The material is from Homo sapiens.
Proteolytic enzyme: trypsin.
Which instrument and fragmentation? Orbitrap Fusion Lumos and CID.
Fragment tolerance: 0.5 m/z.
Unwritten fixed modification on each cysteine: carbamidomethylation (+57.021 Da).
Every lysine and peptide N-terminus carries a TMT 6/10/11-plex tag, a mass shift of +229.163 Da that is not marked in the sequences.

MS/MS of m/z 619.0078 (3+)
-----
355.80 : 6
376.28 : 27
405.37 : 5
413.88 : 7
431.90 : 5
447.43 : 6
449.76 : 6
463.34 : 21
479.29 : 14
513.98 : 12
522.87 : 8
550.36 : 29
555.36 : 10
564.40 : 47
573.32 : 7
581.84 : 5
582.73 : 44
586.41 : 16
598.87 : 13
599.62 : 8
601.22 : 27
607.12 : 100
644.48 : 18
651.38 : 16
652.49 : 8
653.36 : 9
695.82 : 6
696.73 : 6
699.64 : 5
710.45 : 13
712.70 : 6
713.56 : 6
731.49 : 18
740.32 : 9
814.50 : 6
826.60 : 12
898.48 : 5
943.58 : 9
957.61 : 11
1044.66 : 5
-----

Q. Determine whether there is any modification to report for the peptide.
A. No modification to report.

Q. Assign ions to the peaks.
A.
| m/z | ion |
|---|---|
| 376.28 | y1 +K |
| 463.34 | y2 +S |
| 550.36 | y3 +S |
| 710.45 | y4 +C |
| 355.80 | y4++ |
| 898.48 | y6 +ST |
| 449.76 | y6++ |
| 826.60 | b5 |
| 957.61 | b6 +M |
| 479.29 | b6++ |
| 1044.66 | b7 +S |
| 522.87 | b7++ |
| 573.32 | b8++ +T |
| 653.36 | b9++ +C |
| 513.98 | b7-H2O++ |
| 564.40 | b8-H2O++ |
| 644.48 | b9-H2O++ |
| 731.49 | b11-H2O++ |

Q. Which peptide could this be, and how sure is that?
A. QLLEIMSTCSSK, 99%

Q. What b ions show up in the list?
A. b5, b6, b7, b8 and b9.